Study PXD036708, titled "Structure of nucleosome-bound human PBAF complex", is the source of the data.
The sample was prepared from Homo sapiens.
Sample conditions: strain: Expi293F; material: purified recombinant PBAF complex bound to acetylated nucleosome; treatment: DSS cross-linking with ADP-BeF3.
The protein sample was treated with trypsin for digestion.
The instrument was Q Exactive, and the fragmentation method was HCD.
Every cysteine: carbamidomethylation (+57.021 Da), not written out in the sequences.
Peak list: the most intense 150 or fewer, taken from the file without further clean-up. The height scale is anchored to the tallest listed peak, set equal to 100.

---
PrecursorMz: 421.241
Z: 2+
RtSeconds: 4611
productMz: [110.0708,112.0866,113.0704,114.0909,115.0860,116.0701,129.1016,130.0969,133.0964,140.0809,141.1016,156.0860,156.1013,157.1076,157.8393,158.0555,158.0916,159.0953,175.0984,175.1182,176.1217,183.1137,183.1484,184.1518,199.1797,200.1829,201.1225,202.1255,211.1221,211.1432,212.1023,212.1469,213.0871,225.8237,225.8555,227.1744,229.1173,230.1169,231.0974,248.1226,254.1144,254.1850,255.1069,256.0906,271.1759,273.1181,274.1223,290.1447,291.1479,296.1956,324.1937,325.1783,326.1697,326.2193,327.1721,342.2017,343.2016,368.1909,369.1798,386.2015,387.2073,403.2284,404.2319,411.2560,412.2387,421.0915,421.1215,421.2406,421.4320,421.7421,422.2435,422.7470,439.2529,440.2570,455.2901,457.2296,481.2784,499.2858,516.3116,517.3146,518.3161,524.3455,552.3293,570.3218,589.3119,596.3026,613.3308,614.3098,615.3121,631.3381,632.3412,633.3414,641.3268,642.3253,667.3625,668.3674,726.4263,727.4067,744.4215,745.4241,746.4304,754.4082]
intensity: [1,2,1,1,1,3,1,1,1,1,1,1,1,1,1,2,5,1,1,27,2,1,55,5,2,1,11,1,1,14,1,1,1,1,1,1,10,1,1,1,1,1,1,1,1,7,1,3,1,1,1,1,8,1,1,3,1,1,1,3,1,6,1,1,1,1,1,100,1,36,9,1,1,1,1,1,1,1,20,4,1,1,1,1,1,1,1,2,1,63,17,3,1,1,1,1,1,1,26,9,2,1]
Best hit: PIDLLDR - uncertain; alternatively PLDLLDR - uncertain
I/L variants: identical fragment masses.
Annotated peaks for the first candidate:
112.09 → imm(R-17)
157.11 → y1-18
158.09 → y1-17
159.10 → y1-17 13C
175.12 → y1
176.12 → y1 13C
183.15 → a2
184.15 → a2 13C
199.18 → int(LL-28)
200.18 → int(LL-28) 13C
201.12 → int(ID-28)
202.13 → int(ID-28) 13C
211.14 → b2
212.15 → b2 13C
227.17 → int(LL)
229.12 → int(ID)
273.12 → y2-17
274.12 → y2-17 13C
290.14 → y2
291.15 → y2 13C
326.17 → b3
327.17 → b3 13C
342.20 → int(IDL)
343.20 → int(IDL) 13C
386.20 → y3-17
387.21 → y3-17 13C
403.23 → y3
404.23 → y3 13C
411.26 → a4
412.24 → precursor-18(2+)
421.24 → precursor(2+)
421.74 → precursor(2+) 13C
422.24 → precursor(2+) 13C2
422.75 → precursor(2+) 13C3
439.25 → b4
440.26 → b4 13C
457.23 → int(DLLD)
499.29 → y4-17
516.31 → y4
517.31 → y4 13C
518.32 → y4 13C2
613.33 → y5-18
614.31 → y5-17
615.31 → y5-17 13C
631.34 → y5
632.34 → y5 13C
633.34 → y5 13C2
667.36 → b6
668.37 → b6 13C
744.42 → y6
745.42 → y6 13C
746.43 → y6 13C2